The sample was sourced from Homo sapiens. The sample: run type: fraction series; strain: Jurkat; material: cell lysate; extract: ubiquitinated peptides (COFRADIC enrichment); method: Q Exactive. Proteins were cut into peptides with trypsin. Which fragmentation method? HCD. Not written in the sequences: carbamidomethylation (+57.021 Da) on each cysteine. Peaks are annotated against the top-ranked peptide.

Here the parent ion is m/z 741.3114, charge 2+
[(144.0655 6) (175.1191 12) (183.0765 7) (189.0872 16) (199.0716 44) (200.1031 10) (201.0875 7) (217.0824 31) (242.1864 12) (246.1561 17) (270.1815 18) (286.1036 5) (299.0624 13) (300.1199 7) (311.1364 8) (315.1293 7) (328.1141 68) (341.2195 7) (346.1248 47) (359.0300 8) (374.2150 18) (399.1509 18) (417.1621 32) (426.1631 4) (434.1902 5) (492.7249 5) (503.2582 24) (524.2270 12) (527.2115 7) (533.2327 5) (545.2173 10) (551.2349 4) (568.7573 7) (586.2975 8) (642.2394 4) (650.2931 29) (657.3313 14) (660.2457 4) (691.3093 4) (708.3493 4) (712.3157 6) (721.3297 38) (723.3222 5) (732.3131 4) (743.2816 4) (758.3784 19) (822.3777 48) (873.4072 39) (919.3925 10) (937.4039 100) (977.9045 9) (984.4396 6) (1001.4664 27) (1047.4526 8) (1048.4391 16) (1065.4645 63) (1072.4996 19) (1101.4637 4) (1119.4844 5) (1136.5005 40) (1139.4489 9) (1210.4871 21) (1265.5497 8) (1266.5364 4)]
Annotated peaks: 175.1191 -> y1 | 246.1561 -> y2 | 374.2150 -> y3 | 503.2582 -> y4 | 650.2931 -> y5 | 721.3297 -> y6 | 822.3777 -> y7 | 937.4039 -> y8 | 1065.4645 -> y9 | 533.2327 -> y9++ | 1136.5005 -> y10 | 568.7573 -> y10++ | 1265.5497 -> y11 | 217.0824 -> b2 | 346.1248 -> b3 | 417.1621 -> b4 | 545.2173 -> b5 | 660.2457 -> b6 | 586.2975 -> y5-CH4SO | 657.3313 -> y6-CH4SO | 758.3784 -> y7-CH4SO | 873.4072 -> y8-CH4SO | 919.3925 -> y8-H2O | 1001.4664 -> y9-CH4SO | 1047.4526 -> y9-H2O | 1048.4391 -> y9-NH3 | 524.2270 -> y9-H2O++ | 1072.4996 -> y10-CH4SO | 1119.4844 -> y10-NH3 | 199.0716 -> b2-H2O | 328.1141 -> b3-H2O | 399.1509 -> b4-H2O | 527.2115 -> b5-H2O | 642.2394 -> b6-H2O | 743.2816 -> b7-H2O | 189.0872 -> a2 | 732.3131 -> p-H2O++ | 183.0765 -> int EA-H2O | 200.1031 -> int AQ | 201.0875 -> int EA | 315.1293 -> int AQD
Potential peptides:
  DTEAQDTAM(ox)EQAR [99%]
Modifications: oxidation on M9 | Elemental formula: C56H92N18O27S | Organism: Homo sapiens | Observed mass: 1480.608 Da